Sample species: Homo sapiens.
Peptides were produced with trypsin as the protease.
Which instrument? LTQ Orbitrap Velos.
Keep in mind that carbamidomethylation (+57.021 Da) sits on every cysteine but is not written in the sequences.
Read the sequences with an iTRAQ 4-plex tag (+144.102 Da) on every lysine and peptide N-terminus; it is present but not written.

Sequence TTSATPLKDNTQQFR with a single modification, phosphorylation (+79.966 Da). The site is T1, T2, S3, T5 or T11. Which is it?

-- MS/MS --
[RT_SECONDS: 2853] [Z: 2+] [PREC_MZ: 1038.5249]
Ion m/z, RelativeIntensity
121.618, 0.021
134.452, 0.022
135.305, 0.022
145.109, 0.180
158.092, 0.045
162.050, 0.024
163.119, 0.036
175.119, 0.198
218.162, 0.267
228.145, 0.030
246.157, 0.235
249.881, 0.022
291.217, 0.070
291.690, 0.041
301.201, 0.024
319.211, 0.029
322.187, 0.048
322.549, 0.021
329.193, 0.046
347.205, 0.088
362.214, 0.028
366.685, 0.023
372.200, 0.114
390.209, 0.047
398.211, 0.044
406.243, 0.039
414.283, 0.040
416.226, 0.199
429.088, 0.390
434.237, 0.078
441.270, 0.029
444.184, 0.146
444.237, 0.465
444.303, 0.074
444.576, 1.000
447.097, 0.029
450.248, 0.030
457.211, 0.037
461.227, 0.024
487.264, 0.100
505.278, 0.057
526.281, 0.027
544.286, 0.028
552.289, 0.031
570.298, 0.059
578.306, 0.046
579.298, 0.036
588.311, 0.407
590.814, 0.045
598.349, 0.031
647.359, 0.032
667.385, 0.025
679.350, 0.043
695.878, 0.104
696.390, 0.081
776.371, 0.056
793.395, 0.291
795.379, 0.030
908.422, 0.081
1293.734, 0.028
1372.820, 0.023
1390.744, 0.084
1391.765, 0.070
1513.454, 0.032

Looking at b3 at 434.237 and b4 at 505.278, the match is with T5, not with S3. With the modification on T5 there is a fit to b2 at 347.205, b3 at 434.237 and b4 at 505.278; with it on T2 there is not. Placement on T5 fits b1 at 246.157, b2 at 347.205 and b3 at 434.237; placement on T1 does not. The peptide is TTSAT[Phospho]PLKDNTQQFR, with the modification on T5.

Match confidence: secure, 99%
What each peak is:
mz,ion
145.109,intact tag
158.092,y1-NH3
175.119,y1
218.162,a1
246.157,b1
319.211,a2
322.187,y2
329.193,b2-H2O
347.205,b2
406.243,a3
416.226,b3-H2O
434.237,b3
450.248,y3
487.264,b4-H2O
505.278,b4
578.306,y4
588.311,b5-H3PO4
590.814,y8 2+
647.359,y9 2+
679.350,y5
695.878,y10 2+
696.390,y10 2+ iso1
776.371,y6-NH3
793.395,y6
908.422,y7
1390.744,y10
1391.765,y10 iso1